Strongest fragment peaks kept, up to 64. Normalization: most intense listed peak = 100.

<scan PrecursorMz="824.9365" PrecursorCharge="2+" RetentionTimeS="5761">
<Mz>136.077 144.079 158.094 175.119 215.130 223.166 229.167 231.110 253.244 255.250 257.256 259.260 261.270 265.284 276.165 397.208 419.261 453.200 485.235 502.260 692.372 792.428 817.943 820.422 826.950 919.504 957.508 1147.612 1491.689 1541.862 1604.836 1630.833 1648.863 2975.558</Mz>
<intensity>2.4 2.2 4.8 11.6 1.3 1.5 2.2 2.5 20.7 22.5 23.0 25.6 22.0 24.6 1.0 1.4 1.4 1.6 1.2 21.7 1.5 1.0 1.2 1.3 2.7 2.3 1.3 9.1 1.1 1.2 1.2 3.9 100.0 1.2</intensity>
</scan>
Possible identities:
#1 [+304.2071]-NC[+57.0215]LQVLDPETR: 99%
Molecular formula: C63[13C]7H118N18[15N]2O23S
Calculated mass: 1647.8575 Da
Species: Cricetulus griseus
Order not shown by the fragments: C2-L3, L6-D7, P8-E9
Peak annotations:
* 1648.863 = precursor
* 502.260 = y4
* 175.119 = y1
* 1147.612 = b7
* 158.094 = y1-NH3
* 919.504 = b5
* 692.372 = b3
* 419.261 = b1
* 957.508 = y8
* 820.422 = b4
* 485.235 = y4-NH3
* 276.165 = y2

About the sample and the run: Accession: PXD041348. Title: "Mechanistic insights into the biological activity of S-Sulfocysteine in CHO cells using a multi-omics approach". The biological source of the sample is Cricetulus griseus. Recorded for this sample: run type: fraction series; strain: CHO-K1 GS; material: cells; extract: tryptic peptides, high pH reversed-phase fraction; fraction: fraction 2. enzyme=trypsin. Instrument of acquisition: timsTOF Pro.